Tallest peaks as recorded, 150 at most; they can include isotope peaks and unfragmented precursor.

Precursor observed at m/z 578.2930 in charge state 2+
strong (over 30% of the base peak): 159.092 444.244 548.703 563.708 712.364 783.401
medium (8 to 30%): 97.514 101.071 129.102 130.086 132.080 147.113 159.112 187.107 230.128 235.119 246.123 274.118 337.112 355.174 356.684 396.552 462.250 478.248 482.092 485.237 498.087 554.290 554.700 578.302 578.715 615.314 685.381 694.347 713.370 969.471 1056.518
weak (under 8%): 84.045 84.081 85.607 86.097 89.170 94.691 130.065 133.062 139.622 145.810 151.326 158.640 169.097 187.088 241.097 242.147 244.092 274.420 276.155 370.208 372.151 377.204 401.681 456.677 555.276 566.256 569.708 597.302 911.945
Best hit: VSWAPHTTEK
Estimated probability: 99%
Modifications: none; Calculated mass: 1154.5720 Da; Precursor mass error: -0.5 ppm; Intensity explained: 56%; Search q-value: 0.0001; Neutral mass: 1154.571 Da; Stretches of unproven order: none
Ions assigned: 147.113 -> y1 | 276.155 -> y2 | 377.204 -> y3 | 478.248 -> y4 | 615.314 -> y5 | 712.364 -> y6 | 356.684 -> y6^2 | 783.401 -> y7 | 969.471 -> y8 | 485.237 -> y8^2 | 1056.518 -> y9 | 187.107 -> b2 | 129.102 -> y1-H2O | 130.086 -> y1-NH3 | 597.302 -> y5-H2O | 694.347 -> y6-H2O | 169.097 -> b2-H2O | 355.174 -> b3-H2O | 159.112 -> a2 | 235.119 -> internal PH | 246.123 -> internal SW-CO | 274.118 -> internal SW | 566.256 -> internal PHTTE | 84.045 -> immonium E-H2O | 84.081 -> immonium K-NH3 | 159.092 -> immonium W | 713.370 -> y6 13C

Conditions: The study's record names Leishmania tarentolae and Trypanosoma cruzi cruzi. Enzyme: trypsin. The instrument used was Q Exactive.